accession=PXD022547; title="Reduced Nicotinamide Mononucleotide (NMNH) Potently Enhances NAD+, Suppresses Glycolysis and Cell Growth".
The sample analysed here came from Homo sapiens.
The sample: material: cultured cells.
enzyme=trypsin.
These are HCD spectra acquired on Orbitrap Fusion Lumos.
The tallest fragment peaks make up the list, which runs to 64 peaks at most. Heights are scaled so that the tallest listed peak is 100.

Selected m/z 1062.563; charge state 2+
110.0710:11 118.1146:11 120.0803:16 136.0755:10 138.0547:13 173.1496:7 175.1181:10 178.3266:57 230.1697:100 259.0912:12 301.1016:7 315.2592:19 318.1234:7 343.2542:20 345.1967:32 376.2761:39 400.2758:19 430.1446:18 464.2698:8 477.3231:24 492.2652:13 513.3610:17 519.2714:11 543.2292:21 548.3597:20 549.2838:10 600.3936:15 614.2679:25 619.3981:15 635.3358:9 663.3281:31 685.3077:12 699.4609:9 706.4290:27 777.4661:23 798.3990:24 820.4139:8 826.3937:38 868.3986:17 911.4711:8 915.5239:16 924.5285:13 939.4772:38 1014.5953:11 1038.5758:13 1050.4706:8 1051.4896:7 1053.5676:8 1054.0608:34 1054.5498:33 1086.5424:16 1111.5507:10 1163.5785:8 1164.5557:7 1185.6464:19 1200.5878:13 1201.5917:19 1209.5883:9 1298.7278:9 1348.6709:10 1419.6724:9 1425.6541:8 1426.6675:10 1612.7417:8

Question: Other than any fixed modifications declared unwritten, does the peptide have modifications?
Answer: Yes - a TMT 6/10/11-plex tag on the N-terminus and a TMT 6/10/11-plex tag on K15.

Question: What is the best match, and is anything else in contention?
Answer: [+229.1629]-DFGNYLFNFASAATK[+229.1629]
Confidence in the match: 0.99

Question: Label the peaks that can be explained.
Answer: imm F 120.08, imm Y 136.08, intact tag 230.17, b1+ 345.20, y1+ 376.28, a2+ 464.27, y2+ 477.32, b2+ 492.27, y3+ 548.36, b3+ 549.28, y4+ 619.40, a4+ 635.34, b4+ 663.33, y5+ 706.43, y6+ 777.47, a5+ 798.40, b5+ 826.39, y7+ 924.53, b6+ 939.48, y8+ 1038.58, b7+ 1086.54, y9+ 1185.65, b8+ 1200.59, b8+ 13C 1201.59, y10+ 1298.73
Probable second peptide in the scan: [+229.1629]-IGLSVSEVIEGYEIAC[+57.0215]R (2+), giving y1+ 175.12, b2+ 400.28, b3+ 513.36, y4+ 519.27, b4+ 600.39, b5+ 699.46, y7+ 868.40, b8+ 1014.60, y10+ 1209.59